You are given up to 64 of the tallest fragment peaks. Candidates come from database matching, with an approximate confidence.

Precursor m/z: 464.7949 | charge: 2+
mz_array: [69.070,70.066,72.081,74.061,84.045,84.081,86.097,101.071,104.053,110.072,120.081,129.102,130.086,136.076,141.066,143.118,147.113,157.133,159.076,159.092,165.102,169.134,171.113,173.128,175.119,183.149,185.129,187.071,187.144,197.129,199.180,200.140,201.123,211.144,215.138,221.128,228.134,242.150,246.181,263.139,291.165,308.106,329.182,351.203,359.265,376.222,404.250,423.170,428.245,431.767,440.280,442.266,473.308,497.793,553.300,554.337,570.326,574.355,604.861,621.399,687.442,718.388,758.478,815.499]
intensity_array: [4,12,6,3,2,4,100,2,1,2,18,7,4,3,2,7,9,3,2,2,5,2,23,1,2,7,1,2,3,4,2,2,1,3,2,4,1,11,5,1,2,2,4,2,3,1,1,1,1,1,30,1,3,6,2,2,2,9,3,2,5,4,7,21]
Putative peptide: IGALTNLVK - 99%
PTMs: none
Chemical formula: C42H77N11O12
Matched intensity: 65%
Backbone bonds with an ion: 8 of 8
Protein match: hydroxyacylglutathione hydrolase (PSYICH_LOCUS1822, A0A9P0CLF1)
Position in protein: 129-137
Order not fixed by the main ion series: none
Explained peaks: 72.081 -> imm V | 74.061 -> imm T | 84.081 -> imm K-NH3 | 86.097 -> imm L/I | 129.102 -> y(1)-H2O | 130.086 -> y(1)-NH3 | 143.118 -> a(2) | 147.113 -> y(1) | 157.133 -> internal AL-CO | 171.113 -> b(2) | 185.129 -> internal AL | 187.144 -> internal LT-CO | 197.129 -> internal LT-H2O | 200.140 -> internal NL-CO | 215.138 -> internal LT | 228.134 -> internal NL | 242.150 -> b(3) | 246.181 -> y(2) | 329.182 -> internal LTN | 359.265 -> y(3) | 442.266 -> internal LTNL | 473.308 -> y(4) | 553.300 -> b(6)-NH3 | 570.326 -> b(6) | 574.355 -> y(5) | 687.442 -> y(6) | 758.478 -> y(7) | 815.499 -> y(8)

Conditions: organism=Psylliodes chrysocephalus. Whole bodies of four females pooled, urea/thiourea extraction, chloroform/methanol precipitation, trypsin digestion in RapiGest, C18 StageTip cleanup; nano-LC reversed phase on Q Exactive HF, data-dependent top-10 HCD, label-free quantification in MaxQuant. Sample details: material: whole body, adult females (pool of 4). Protease: trypsin. Acquired with HCD fragmentation.